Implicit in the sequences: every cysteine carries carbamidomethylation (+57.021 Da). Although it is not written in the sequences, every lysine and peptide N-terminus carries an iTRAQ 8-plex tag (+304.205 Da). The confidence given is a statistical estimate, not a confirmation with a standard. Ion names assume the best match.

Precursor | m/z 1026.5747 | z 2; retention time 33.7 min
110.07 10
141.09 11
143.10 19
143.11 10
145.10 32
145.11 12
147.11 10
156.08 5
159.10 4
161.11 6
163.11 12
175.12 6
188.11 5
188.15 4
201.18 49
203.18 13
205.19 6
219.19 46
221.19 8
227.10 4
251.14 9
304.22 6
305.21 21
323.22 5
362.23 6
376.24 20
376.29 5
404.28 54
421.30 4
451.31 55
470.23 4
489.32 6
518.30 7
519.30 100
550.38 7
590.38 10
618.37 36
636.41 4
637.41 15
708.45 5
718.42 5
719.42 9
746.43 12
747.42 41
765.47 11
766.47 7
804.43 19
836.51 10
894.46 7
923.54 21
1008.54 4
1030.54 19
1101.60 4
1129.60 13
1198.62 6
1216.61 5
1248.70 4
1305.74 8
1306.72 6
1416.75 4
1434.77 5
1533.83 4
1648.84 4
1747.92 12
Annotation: 519.30 [b2], 451.31 [y1], 404.28 [b1], 747.42 [b4], 618.37 [b3], 305.21 [intact tag], 923.54 [y7], 804.43 [b5], 1030.54 [b7], 637.41 [y3], 1129.60 [b8], 765.47 [y5], 590.38 [a3], 836.51 [y6], 719.42 [a4], 550.38 [y2], 1198.62 [b9-H2O], 708.45 [y4], 1434.77 [y12], 1101.60 [a8], 1533.83 [y13], 1416.75 [y12-H2O], 1248.70 [y10], 1648.84 [y14], 227.10 [internal PE]
Match: VDVEGPEVSAGASVK
Probability correct: 0.99
Mods: only the fixed ones; Molecular formula: C75[13C]14H150N22[15N]2O30; Calculated monoisotopic mass: 2051.1360 Da; Error: -0.6 ppm; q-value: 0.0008; Stretches of unproven order: P6-E7

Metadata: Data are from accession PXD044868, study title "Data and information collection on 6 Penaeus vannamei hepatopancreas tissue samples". Material from Penaeus vannamei was analysed. Sample details: material: hepatopancreas; treatment: white spot syndrome virus infection; time: 12 h post infection. Proteins were digested with trypsin. Mass spectrometer used: Q Exactive HF.